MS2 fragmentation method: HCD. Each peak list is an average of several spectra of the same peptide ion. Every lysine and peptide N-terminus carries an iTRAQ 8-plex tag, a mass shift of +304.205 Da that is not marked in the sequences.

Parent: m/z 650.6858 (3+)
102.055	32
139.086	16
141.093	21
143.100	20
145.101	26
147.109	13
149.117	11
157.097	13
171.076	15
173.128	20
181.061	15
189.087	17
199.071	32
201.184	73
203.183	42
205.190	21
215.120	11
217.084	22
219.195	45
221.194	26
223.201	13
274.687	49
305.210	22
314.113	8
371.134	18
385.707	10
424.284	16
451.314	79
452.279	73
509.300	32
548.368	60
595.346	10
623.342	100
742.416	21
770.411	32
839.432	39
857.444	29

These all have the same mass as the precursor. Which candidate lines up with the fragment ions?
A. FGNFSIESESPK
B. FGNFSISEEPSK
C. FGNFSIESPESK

Which one? A, FGNFSIESESPK.

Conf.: 0.99
Fragment assignments: {"102.055": "E immonium", "189.087": "int(ES-CO)", "199.071": "int(ES-H2O)", "217.084": "int(ES)", "274.687": "y(2)^2", "305.210": "intact tag", "424.284": "a(1)", "451.314": "y(1)", "452.279": "b(1)", "509.300": "b(2)", "548.368": "y(2)", "595.346": "a(3)", "623.342": "b(3)", "742.416": "a(4)", "770.411": "b(4)", "839.432": "b(5)-H2O", "857.444": "b(5)"}